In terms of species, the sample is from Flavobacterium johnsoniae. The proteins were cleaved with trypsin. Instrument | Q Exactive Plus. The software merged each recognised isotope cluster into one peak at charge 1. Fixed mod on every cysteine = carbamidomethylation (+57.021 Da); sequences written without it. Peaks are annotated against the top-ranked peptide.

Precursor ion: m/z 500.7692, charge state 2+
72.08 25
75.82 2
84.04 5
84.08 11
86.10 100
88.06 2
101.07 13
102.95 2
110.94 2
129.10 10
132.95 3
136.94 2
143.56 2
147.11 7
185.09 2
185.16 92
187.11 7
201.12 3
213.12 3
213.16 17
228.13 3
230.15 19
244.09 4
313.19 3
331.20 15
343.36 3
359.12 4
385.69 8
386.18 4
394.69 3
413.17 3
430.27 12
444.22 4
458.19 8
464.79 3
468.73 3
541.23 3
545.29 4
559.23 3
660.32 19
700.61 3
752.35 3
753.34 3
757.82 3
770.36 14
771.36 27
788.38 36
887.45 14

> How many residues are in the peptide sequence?
It has 9 residues.

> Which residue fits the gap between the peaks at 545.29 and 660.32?
A gap of 115.03 fits aspartate (D), residue mass 115.03.

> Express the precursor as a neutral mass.
999.524 Da, obtained as 2 × (m/z − 1.00728).

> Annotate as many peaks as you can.
147.11: y1; 430.27: y4; 545.29: y5; 660.32: y6; 887.45: y8; 444.22: y8^2; 228.13: b2; 129.10: y1-18; 458.19: int. NLDD; 72.08: imm V; 84.08: imm K-17; 86.10: imm L/I

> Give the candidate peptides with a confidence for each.
LNLDDPVSK
Assignment confidence: highly likely
Other contenders: LNLDDVPSK [less likely]
The peaks leave doubt about the order of one residue pair.

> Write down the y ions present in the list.
y1, y4, y5, y6 and y8.

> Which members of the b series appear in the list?
b2.